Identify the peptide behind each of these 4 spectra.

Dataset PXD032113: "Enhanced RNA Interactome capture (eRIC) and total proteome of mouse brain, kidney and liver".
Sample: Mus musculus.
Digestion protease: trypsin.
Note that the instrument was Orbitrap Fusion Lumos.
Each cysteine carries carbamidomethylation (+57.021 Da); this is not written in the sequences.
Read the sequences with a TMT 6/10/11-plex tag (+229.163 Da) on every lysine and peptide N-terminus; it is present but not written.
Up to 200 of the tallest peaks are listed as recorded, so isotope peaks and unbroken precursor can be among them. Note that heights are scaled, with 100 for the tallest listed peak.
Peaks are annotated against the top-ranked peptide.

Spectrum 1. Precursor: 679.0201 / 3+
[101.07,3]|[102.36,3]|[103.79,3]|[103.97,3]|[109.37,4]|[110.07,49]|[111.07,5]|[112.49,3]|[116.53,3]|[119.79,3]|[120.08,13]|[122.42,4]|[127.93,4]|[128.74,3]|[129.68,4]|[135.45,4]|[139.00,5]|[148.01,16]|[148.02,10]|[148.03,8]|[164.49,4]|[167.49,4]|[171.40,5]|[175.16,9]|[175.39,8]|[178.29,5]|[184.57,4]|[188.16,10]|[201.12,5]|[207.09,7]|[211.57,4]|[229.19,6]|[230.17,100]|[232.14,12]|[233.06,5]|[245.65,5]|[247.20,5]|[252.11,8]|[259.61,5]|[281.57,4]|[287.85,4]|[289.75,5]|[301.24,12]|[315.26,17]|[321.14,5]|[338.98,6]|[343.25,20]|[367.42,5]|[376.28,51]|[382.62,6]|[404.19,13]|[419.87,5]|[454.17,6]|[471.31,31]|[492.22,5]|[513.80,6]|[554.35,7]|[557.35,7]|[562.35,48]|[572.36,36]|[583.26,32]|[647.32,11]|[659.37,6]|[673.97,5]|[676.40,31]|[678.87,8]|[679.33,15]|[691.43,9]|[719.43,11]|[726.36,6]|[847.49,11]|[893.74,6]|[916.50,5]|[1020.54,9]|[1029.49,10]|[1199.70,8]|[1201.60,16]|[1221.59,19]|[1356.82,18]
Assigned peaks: immonium Q = 101.07, immonium H = 110.07, immonium H isotope = 111.07, immonium F = 120.08, cleaved tag = 230.17, int(HN) = 252.11, a1 = 315.26, b1 = 343.25, y1 = 376.28, int(SDHN) = 454.17, b2 = 471.31, b3-H2O = 554.35, y2 = 562.35, b3 = 572.36, y3-NH3 = 659.37, y3 = 676.40, a4 = 691.43, b4 = 719.43, b5 = 847.49, b9 = 1221.59
Peptide call: IQTFQGDSDHNWK at M+1
Match confidence: 99%
Runners-up: none
Theoretical neutral mass: 2033.0372 Da
Protein: Meprin A subunit alpha (Mep1a, P28825)
Position in protein: 376-388
Measured neutral mass: 2034.038 Da (M+1 peak)
Residues the ladder does not order: G6-D9

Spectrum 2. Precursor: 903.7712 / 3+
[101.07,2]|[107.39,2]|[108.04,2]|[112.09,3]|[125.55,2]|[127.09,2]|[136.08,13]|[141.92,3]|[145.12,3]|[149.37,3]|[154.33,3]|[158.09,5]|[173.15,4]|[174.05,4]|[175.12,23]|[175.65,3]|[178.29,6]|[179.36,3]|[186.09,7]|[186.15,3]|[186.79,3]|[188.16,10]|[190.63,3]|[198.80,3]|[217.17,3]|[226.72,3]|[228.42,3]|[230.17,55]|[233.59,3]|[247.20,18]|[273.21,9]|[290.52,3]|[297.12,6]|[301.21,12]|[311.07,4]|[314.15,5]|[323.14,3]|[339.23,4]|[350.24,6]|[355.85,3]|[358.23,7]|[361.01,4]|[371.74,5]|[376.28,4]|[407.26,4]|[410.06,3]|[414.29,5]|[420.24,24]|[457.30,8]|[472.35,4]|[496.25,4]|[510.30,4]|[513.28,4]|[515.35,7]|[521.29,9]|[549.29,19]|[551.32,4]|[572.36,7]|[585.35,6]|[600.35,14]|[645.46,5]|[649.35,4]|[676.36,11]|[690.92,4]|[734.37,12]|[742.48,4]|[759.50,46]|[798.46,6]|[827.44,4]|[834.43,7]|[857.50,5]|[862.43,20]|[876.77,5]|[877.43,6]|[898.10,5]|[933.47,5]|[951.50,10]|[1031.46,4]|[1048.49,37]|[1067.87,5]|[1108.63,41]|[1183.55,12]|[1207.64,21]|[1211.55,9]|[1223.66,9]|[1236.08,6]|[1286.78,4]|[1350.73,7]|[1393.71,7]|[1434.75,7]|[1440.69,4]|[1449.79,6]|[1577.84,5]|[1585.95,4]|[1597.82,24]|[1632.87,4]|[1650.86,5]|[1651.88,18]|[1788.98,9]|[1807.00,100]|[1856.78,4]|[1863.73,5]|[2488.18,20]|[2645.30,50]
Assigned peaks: immonium Q = 101.07, immonium R-NH3 = 112.09, immonium Y = 136.08, y1-NH3 = 158.09, y1 = 175.12, cleaved tag = 230.17, int(QGQ) = 314.15, y4-NH3++ = 371.74, b1 = 420.24, y2-NH3 = 515.35, a2 = 521.29, b2 = 549.29, y3 = 645.46, a3 = 649.35, y10++ = 676.36, b4 = 734.37, y4-NH3 = 742.48, y4 = 759.50, a5 = 834.43, y5-NH3 = 857.50, b5 = 862.43, precursor-NH3+++ = 898.10, b6 = 933.47, b7-NH3 = 1031.46, b7 = 1048.49, y7 = 1108.63, a8 = 1183.55, b8 = 1211.55, y8 = 1223.66, y11-CH4SO = 1434.75, y12-CH4SO = 1597.82
Peptide call: W[+3.9949]EQGQADYM[+15.9949]GADSFDNIKR
Match confidence: 90%
Runners-up: none
Theoretical neutral mass: 2708.2906 Da
Error: +0.4 ppm
Protein: Glycogenin-1 (Gyg1, Q9R062)
Position in protein: 308-326
Measured neutral mass: 2708.292 Da
Residues the ladder does not order: Q3-G4, G10-A11, S13-D15, I17-K18

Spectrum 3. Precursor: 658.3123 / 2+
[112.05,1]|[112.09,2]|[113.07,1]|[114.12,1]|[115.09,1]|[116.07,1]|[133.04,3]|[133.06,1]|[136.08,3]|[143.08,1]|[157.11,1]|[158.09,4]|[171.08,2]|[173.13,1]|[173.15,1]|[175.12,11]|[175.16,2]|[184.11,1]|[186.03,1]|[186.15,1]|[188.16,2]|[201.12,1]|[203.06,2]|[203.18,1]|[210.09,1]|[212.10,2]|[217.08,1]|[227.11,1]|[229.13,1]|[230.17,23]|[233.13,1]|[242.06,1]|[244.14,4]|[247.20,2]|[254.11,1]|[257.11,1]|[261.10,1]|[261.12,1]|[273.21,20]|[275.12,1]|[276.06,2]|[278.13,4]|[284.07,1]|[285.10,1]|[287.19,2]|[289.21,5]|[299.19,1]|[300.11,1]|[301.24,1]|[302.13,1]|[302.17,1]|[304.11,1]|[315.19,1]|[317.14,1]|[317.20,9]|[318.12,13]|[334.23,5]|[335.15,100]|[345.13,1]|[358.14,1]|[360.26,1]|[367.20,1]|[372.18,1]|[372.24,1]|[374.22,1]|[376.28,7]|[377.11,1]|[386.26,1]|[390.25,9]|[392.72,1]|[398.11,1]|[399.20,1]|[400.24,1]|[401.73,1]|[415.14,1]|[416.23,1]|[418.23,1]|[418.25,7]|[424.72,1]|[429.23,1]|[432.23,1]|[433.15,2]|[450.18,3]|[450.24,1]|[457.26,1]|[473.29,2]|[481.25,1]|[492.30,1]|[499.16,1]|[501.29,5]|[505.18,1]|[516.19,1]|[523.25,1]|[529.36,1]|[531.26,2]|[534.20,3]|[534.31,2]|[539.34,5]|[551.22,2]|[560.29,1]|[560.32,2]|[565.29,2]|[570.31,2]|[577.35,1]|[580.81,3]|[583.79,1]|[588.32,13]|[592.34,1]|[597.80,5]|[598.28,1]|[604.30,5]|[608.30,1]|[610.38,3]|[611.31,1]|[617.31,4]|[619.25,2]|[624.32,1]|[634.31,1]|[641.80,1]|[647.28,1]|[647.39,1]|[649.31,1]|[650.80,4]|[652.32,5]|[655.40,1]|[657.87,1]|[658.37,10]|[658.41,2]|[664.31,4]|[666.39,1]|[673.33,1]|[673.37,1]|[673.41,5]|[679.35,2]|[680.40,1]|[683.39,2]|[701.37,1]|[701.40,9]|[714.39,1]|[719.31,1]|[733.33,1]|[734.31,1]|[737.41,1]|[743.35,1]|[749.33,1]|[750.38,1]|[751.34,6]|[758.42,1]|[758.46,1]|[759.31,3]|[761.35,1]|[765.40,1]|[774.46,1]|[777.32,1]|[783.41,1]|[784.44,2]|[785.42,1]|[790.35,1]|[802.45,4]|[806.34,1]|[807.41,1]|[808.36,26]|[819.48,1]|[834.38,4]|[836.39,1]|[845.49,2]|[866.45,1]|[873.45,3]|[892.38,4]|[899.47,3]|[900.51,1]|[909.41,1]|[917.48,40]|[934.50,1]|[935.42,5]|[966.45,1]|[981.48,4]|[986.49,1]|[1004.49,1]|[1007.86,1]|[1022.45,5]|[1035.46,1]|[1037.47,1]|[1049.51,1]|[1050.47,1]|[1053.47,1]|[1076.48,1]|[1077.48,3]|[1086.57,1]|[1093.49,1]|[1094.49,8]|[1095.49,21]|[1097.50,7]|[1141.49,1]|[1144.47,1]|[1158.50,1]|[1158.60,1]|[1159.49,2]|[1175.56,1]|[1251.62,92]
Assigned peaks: immonium R-NH3 = 112.09, immonium C(cam) = 133.04, y1-H2O = 157.11, y1-NH3 = 158.09, y1 = 175.12, cleaved tag = 230.17, a1 = 289.21, int(SIT) = 302.17, y2-H2O = 317.14, b1 = 317.20, y2-NH3 = 318.12, y2 = 335.15, int(TDC) = 377.11, a2 = 390.25, b2-H2O = 400.24, b2 = 418.25, y3-NH3 = 433.15, y3 = 450.18, b3-CH4SO = 501.29, y4-NH3 = 534.20, y4 = 551.22, b3 = 565.29, b4-CH4SO = 588.32, a4 = 624.32, b4-H2O = 634.31, y5-NH3 = 647.28, precursor-H2O++ = 649.31, b4 = 652.32, y5 = 664.31, b5-CH4SO = 701.40, y6-H2O = 733.33, y6-NH3 = 734.31, a5 = 737.41, y6 = 751.34, b5 = 765.40, b6-CH4SO = 802.45, y7-CH4SO = 834.38, b6 = 866.45, b7-CH4SO = 917.48, y8-CH4SO = 935.42, b7 = 981.48
Peptide call: STM[+15.9949]SITDCR
Match confidence: 99%
Runners-up: none
Theoretical neutral mass: 1314.6111 Da
Error: -0.8 ppm
Protein: Ribonuclease pancreatic (RNASE1, P61823)
Position in protein: 103-111
Measured neutral mass: 1314.610 Da
Cleavage: one end was not made by the enzyme
Residues the ladder does not order: none

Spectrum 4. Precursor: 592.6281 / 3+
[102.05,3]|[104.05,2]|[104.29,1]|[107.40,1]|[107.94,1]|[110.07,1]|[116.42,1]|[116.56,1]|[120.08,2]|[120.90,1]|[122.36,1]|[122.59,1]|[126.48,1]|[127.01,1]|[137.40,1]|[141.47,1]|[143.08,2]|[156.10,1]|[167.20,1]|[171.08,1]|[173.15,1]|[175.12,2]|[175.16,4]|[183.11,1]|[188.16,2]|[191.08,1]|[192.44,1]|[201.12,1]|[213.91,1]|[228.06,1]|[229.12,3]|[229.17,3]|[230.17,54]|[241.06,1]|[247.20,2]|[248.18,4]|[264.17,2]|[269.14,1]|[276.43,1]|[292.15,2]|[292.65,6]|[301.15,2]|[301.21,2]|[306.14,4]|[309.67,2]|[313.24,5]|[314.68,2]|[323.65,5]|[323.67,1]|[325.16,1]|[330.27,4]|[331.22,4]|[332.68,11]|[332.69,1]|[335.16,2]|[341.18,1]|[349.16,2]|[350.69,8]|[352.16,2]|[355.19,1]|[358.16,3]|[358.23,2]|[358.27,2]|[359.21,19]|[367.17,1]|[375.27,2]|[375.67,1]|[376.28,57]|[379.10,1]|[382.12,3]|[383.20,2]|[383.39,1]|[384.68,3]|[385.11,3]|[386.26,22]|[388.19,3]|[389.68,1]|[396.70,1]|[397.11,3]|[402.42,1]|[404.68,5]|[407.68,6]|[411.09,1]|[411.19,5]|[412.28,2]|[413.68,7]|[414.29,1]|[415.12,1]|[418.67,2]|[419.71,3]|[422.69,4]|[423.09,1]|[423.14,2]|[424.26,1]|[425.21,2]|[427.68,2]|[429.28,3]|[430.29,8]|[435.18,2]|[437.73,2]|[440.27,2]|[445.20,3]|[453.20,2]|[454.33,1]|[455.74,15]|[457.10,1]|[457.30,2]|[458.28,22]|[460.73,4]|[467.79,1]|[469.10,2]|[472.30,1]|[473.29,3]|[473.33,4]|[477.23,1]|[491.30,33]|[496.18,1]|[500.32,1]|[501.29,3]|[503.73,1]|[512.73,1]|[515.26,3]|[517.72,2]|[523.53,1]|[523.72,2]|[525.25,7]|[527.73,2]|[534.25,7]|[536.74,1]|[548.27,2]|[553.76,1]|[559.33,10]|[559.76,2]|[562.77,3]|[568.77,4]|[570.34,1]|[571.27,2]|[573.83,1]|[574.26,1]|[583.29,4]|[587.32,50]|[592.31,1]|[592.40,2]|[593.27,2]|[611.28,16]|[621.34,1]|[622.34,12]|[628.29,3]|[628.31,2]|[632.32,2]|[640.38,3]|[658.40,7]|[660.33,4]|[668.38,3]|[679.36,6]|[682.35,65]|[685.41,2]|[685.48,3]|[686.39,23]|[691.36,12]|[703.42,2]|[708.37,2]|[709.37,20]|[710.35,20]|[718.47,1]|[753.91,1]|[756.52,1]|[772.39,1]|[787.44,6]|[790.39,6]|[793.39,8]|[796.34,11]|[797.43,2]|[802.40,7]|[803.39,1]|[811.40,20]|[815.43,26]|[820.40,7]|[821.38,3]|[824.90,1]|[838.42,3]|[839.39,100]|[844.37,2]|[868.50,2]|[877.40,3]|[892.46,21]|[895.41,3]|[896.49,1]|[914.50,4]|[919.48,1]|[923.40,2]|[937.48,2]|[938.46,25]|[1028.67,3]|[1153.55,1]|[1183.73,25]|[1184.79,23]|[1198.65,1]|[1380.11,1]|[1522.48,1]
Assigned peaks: immonium E = 102.05, immonium M = 104.05, cleaved tag = 230.17, a1 = 331.22, y1-H2O = 358.27, b1 = 359.21, y1 = 376.28, int(E[+23.9581]VE) = 382.12, y5-NH3++ = 411.19, y5++ = 419.71, a2 = 430.29, b2-H2O = 440.27, b2 = 458.28, y6-NH3++ = 460.73, y2-H2O = 473.29, y2 = 491.30, a3 = 583.29, b3 = 611.28, y3 = 622.34, a4 = 682.35, y4-H2O = 691.36, y4 = 709.37, b4 = 710.35, a5 = 811.40, y5-H2O = 820.40, b5-H2O = 821.38, y5 = 838.42, b5 = 839.39, y6-H2O = 919.48, y6 = 937.48, b6 = 938.46
Peptide call: EVEVEVESMDK with an aluminium ion in place of three protons (+23.958 Da); the site is not settled
Match confidence: 90%
Runners-up: none
Protein: Staphylococcal nuclease domain-containing protein 1 (Snd1, Q78PY7)
Position in protein: 593-603
Measured neutral mass: 1774.862 Da